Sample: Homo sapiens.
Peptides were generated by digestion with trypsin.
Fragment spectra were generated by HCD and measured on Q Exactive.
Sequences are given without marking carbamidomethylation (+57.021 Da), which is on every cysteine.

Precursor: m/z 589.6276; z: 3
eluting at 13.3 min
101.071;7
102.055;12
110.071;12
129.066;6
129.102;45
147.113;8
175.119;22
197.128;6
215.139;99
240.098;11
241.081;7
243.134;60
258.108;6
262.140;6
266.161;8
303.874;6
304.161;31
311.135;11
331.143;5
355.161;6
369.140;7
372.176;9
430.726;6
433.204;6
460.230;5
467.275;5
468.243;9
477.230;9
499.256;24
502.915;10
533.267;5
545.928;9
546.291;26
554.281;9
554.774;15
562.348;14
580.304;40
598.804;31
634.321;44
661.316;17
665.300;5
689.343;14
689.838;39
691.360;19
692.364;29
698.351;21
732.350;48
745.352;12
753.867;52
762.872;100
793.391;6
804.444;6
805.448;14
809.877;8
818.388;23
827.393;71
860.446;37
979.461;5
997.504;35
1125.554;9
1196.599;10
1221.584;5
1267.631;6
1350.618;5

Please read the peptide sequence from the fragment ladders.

The neutral mass of the precursor (m/z 589.6276, 3+) is 1765.861 Da.

y series, C-terminal residue first, counted from water plus a proton (19.018):
y1 175.119: +156.101 = R
y2 304.161: +129.042 = E
y3 433.204: +129.043 = E
y4 546.291: +113.087 = L/I
y5 661.316: +115.025 = D
y6 732.350: +71.034 = A
y7 860.446: +128.096 = K
y8 997.504: +137.058 = H
y9 1125.554: +128.050 = Q
y10 1196.599: +71.045 = A
y11 1267.631: +71.032 = A
Going from the last y ion to the whole peptide (MH+): 499.24 = an unassigned stretch

The b ions, taken from the N-terminus, build up from a proton (1.007):
b2 243.134: +242.127 = a gap (could be E + L/I, or K + N, in either order)
b3 372.176: +129.042 = E
b? 1221.584: +849.408 = an unassigned stretch

b 372.176 plus y 1267.631 differs from the neutral mass plus two protons by 128.07 = Q

Partial sequence: (242.127 Da)EQAAQHKADLEER. Leu and Ile weigh the same, so both are written L.

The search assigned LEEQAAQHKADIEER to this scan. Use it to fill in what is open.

LE accounts for the 242.127 gap (calc. 242.127).
Peptide mass: 1765.859 Da (calculated).

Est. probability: 0.99
Peak annotations:
- y13++, 762.87
- a2, 215.14
- y14++, 827.39
- b2, 243.13
- y13-H2O++, 753.87
- y6, 732.35
- y11++, 634.32
- y12-NH3++, 689.84
- y7, 860.45
- y8, 997.50
- y10++, 598.80
- y2, 304.16
- y4, 546.29
- y8++, 499.26
- y14-H2O++, 818.39
- y1, 175.12
- y12++, 698.35
- y5, 661.32
- y9-NH3++, 554.77
- y12-H2O++, 689.34
- immonium E, 102.06
- immonium H, 110.07
- int(EQ-H2O), 240.10
- y10, 1196.60
- b3, 372.18
- y9-H2O++, 554.28
- y9, 1125.55
- int(HK), 266.16
- immonium Q, 101.07
- int(EQ), 258.11
- y7++, 430.73
- y11, 1267.63
- y3, 433.20
- b11, 1221.58